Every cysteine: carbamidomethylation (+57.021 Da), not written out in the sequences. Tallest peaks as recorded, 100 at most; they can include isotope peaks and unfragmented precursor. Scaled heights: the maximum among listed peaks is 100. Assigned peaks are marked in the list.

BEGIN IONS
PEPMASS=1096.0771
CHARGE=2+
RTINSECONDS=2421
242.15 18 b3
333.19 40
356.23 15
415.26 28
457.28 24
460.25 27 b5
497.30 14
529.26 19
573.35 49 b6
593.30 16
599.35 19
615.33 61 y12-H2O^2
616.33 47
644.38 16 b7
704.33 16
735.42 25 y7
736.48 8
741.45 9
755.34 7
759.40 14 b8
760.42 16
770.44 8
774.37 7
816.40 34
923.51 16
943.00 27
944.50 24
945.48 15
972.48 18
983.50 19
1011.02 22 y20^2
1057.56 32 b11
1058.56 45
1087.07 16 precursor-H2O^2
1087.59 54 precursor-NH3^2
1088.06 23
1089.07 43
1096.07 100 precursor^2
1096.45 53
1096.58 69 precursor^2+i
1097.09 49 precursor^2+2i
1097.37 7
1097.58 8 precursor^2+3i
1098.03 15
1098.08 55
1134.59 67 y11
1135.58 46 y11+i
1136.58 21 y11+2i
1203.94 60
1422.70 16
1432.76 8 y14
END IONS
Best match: AVAFAIADGQLPSNTGAGYVIR
Certainty: 90%
Chemical formula: C98H155N27O30 | Cleavages seen: 8 of 21 | Order not fixed by the main ion series: A1-V2, F4-A5, G9-L11, P12-T15, G16-R22

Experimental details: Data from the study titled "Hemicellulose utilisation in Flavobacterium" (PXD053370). In terms of species, the sample is from Flavobacterium sp. F52. The peptides come from proteins digested with trypsin. The mass spectrometer was Orbitrap Fusion.